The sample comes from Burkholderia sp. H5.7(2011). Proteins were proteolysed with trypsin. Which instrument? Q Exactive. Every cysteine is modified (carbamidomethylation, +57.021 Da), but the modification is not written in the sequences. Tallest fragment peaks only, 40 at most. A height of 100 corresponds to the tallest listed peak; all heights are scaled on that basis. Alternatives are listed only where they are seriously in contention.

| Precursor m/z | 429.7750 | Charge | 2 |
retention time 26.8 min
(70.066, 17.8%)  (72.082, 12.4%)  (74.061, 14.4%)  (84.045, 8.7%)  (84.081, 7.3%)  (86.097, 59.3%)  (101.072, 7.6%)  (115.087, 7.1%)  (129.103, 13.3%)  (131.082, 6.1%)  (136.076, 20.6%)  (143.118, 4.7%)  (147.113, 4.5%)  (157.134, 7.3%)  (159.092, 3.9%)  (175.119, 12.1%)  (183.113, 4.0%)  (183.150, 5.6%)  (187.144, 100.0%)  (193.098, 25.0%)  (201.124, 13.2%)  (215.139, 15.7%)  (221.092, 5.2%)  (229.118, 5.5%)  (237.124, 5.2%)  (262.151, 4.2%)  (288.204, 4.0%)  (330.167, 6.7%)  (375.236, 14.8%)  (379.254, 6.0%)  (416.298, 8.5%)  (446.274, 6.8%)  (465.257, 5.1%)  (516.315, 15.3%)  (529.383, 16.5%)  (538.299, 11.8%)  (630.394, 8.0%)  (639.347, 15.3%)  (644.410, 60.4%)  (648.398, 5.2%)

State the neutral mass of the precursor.
A neutral mass of 857.535 Da follows from (m/z − 1.00728) × 2.

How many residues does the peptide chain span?
Length: 7 residues.

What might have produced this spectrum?
TLDILRK (confidence 95%)

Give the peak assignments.
147.11 -> y1, 416.30 -> y3, 529.38 -> y4, 644.41 -> y5, 379.25 -> y6^2, 215.14 -> b2, 330.17 -> b3, 129.10 -> y1-H2O, 74.06 -> a1, 187.14 -> a2, 201.12 -> internal LD-CO, 229.12 -> internal LD, 84.08 -> immonium K-NH3, 86.10 -> immonium L/I

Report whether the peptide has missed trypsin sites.
Missed after R6; count 1.

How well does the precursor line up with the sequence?
From the calculated m/z, 429.7740, an error of +2.3 ppm follows.